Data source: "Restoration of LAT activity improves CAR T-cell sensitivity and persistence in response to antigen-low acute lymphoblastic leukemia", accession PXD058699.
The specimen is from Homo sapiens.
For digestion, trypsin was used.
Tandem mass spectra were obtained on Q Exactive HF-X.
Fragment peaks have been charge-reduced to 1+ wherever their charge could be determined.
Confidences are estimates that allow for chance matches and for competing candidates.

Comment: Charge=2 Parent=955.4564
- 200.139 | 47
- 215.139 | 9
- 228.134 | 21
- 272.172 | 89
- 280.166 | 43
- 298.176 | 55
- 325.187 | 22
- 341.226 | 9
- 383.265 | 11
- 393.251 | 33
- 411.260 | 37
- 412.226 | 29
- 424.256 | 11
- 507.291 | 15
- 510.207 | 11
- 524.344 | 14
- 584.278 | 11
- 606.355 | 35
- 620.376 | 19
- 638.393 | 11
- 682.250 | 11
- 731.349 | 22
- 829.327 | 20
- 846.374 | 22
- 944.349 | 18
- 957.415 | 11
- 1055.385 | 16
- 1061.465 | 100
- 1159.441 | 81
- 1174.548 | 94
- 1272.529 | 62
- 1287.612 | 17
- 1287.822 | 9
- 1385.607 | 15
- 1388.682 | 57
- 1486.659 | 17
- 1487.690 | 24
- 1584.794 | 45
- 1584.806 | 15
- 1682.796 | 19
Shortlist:
* NLPVTIISQDFGDAS[Phospho]PR, near certain, 99%
Modified residues: phosphorylation on S15
Molecular formula: C80H129N22O30P
Calculated mass: 1908.8983 Da
Error: -0.0 ppm
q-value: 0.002
Protein: Caspase recruitment domain-containing protein 11 (CARD11, Q9BXL7)
Residues: 452-468
Observed mass: 1908.898 Da
Order not shown by the fragments: N1-L2, S8-Q9, G12-D13, A14-S15, P16-R17
Peak annotations:
- 200.139 | 47 a2
- 215.139 | 9 int TI
- 228.134 | 21 b2
- 272.172 | 89 y2
- 280.166 | 43 int PVT-18
- 298.176 | 55 int PVT
- 325.187 | 22 b3
- 341.226 | 9 n/a
- 383.265 | 11 n/a
- 393.251 | 33 n/a
- 411.260 | 37 int LPVT
- 412.226 | 29 y4-98
- 424.256 | 11 b4
- 507.291 | 15 b5-18
- 510.207 | 11 y4
- 524.344 | 14 int PVTII
- 584.278 | 11 y6-98
- 606.355 | 35 n/a
- 620.376 | 19 b6-18
- 638.393 | 11 b6
- 682.250 | 11 y6
- 731.349 | 22 y7-98
- 829.327 | 20 y7
- 846.374 | 22 y8-98
- 944.349 | 18 y8
- 957.415 | 11 n/a
- 1055.385 | 16 y9-17
- 1061.465 | 100 y10-98
- 1159.441 | 81 y10
- 1174.548 | 94 y11-98
- 1272.529 | 62 y11
- 1287.612 | 17 n/a
- 1287.822 | 9 n/a
- 1385.607 | 15 y12
- 1388.682 | 57 y13-98
- 1486.659 | 17 y13
- 1487.690 | 24 n/a
- 1584.794 | 45 n/a
- 1584.806 | 15 y15-98
- 1682.796 | 19 y15